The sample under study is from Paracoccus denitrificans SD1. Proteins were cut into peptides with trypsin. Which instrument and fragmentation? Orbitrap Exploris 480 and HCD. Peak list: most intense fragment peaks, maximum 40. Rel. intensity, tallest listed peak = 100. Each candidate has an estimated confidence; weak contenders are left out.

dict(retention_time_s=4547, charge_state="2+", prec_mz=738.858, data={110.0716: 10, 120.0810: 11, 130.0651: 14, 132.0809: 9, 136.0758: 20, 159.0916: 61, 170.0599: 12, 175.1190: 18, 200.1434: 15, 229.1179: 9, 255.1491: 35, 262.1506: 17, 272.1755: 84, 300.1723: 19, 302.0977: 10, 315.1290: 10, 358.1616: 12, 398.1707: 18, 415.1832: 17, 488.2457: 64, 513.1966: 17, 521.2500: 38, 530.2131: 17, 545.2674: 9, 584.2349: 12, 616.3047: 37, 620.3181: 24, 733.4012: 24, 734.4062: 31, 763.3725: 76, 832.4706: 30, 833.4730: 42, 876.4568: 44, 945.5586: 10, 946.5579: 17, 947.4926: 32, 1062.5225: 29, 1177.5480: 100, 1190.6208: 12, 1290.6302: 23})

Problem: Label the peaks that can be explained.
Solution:
175.1190 y1
262.1506 y2
488.2457 y4
616.3047 y5
763.3725 y6
876.4568 y7
947.4926 y8
1062.5225 y9
1177.5480 y10
1290.6302 y11
300.1723 b2
272.1755 a2
229.1179 LD internal
302.0977 DDA internal
415.1832 LDDA internal
120.0810 immonium F
159.0916 immonium W

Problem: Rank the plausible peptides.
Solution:
  WLDDALFQPESR [almost certain]
Further peaks fit a co-eluting peptide: GDIDEIVLVGGMTR (2+, m/z 737.88): y5 521.2500, b5 530.2131, y6 620.3181, y7 733.4012, y8 832.4706, y9 945.5586